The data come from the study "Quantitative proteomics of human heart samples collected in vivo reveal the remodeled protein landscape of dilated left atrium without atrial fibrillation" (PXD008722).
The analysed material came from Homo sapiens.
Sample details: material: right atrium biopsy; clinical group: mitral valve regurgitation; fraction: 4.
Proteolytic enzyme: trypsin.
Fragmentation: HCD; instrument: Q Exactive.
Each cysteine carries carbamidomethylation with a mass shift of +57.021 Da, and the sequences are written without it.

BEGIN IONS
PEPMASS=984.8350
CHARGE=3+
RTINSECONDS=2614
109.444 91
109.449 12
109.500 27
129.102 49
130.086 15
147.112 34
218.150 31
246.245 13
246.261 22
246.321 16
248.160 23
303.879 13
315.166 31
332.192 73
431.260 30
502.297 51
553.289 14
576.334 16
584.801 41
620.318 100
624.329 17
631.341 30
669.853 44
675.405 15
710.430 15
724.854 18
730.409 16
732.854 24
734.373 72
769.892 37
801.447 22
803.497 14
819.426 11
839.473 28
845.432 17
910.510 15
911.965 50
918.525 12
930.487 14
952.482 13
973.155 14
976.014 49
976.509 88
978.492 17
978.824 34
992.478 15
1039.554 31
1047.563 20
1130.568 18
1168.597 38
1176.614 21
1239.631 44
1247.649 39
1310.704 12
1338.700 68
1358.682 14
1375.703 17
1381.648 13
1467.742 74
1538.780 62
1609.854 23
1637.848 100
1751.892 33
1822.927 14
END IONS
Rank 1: unassigned
Measured neutral mass: 2951.483 Da